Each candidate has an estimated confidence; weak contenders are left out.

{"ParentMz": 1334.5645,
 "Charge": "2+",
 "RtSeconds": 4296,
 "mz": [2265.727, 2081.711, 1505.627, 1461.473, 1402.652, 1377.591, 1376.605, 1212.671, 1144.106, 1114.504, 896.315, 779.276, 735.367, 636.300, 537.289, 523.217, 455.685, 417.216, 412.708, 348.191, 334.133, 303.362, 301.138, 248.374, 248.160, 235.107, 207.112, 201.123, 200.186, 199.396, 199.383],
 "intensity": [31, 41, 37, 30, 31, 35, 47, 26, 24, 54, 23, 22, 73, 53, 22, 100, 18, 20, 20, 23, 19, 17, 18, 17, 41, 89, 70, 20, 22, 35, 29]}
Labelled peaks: internal IS (201.123) | a2 (207.112) | b2 (235.107) | y2 (248.160) | b3 (348.191) | b4-H2O (417.216) | y4 (523.217) | y5 (636.300) | y6 (735.367) | y9 (1114.504) | y11 (1376.605)
Possible identities:
1) AYISYDGTEYEFDSYEVLC[+57.0215]DTK (90%)
Formula: C119H166N24O44S | Theoretical neutral mass: 2667.1210 Da | Mass error: -2.5 ppm | Bonds covered: 8 of 21 | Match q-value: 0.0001 | From protein: DUF3421 domain-containing protein (G4V7P2) | Position in protein: 56-77 | Taxon: Schistosoma mansoni | Measured neutral mass: 2667.114 Da

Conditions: Source organism: Schistosoma mansoni. Experimental condition: material: esophageal fragment of adult worm; time: adult, 45 days after mouse infection. Digestion enzyme: trypsin. The measurements were made on Q Exactive HF.